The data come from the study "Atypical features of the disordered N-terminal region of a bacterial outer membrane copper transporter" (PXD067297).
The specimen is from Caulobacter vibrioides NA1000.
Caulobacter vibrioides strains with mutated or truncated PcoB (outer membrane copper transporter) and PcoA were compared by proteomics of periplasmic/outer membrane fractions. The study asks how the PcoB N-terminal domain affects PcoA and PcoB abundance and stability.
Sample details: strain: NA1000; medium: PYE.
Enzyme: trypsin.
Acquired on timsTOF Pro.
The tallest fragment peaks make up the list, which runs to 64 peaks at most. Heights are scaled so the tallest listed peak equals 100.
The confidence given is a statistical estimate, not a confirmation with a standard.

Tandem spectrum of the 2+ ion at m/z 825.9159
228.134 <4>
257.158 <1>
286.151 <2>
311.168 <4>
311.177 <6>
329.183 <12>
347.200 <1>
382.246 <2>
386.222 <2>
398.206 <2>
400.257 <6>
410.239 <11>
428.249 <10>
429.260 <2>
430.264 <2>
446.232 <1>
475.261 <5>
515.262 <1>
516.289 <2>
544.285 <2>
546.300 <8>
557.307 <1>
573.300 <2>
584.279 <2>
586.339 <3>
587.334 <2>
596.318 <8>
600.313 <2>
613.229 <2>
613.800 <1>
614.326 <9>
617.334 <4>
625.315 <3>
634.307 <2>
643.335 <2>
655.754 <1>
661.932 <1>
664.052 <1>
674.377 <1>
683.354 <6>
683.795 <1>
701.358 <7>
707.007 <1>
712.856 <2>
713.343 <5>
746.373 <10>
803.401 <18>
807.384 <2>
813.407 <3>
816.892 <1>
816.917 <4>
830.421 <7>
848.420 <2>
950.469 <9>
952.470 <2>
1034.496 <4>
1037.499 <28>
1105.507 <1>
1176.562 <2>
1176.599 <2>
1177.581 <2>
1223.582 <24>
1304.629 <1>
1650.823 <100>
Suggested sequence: VGATVWSFGEAAGATAR
Assignment confidence: very strong
Elemental formula: C73H111N21O23
Calculated mass: 1649.8162 Da
Share of listed intensity explained: 80%
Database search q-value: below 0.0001
Taxon: Caulobacter vibrioides
Fragment assignments: y_3 347.200 | y_5 475.261 | y_6 546.300 | y_7 617.334 | y_8 746.373 | y_9 803.401 | y_10 950.469 | y_11 1037.499 | y_12 1223.582 | b_3 228.134 | b_4 329.183 | b_5 428.249 | b_6 614.326 | b_7 701.358 | b_8 848.420 | b_10 1034.496 | b_12 1176.562 | b_14 1304.629 | y_7-NH3 600.313 | b_4-H2O 311.168 | b_5-H2O 410.239 | b_6-H2O 596.318 | b_7-H2O 683.354 | b_8-H2O 830.421 | a_5 400.257 | parent-H2O 2+ 816.917 | parent 1650.823